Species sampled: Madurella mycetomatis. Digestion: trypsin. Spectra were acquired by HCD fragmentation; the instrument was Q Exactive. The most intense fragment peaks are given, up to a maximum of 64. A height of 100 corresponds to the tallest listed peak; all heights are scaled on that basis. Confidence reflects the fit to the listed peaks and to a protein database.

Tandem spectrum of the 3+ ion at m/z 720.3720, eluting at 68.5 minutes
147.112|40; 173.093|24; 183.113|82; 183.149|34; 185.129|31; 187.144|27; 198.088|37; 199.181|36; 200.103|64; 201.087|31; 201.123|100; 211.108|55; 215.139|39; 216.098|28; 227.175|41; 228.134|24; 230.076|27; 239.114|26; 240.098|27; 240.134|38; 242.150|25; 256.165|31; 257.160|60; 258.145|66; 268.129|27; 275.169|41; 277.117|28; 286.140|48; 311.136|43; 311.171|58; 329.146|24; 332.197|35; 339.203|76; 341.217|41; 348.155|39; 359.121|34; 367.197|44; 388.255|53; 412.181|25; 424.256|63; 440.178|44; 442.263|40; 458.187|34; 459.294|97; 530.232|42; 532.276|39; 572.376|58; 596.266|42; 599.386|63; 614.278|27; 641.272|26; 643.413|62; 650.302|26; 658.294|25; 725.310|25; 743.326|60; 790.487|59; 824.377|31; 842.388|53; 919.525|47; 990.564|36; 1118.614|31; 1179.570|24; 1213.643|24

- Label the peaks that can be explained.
  a2 (201.123), y4 (459.294), a3 (258.145), internal AQ (200.103), y6 (643.413), y2-H2O (257.160), b8 (743.326), y7 (790.487), y5 (572.376), b2-H2O (211.108), y3 (388.255), b9 (842.388), b3 (286.140), y8 (919.525), b4-H2O (367.197), internal QAE-H2O (311.136), b7-H2O (596.266), y2 (275.169), y4-NH3 (442.263), y1 (147.112), internal AEF (348.155), y9 (990.564), internal FAL (332.197), internal GGDE (359.121), internal AE (201.087), y10 (1118.614), internal VGV (256.165), b9-H2O (824.377), internal AL (185.129), internal EF (277.117), b3-H2O (268.129), b7 (614.278), internal GGD (230.076), internal LQ (242.150), b8-H2O (725.310), internal QAE (329.146), internal AE-CO (173.093)

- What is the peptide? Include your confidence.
  EVGVGGDEVAQQAEFALALQK [99%]

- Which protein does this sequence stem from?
  Mannose-1-phosphate guanyltransferase (MMYC01_204006, A0A175W5R0), residues 641 to 661.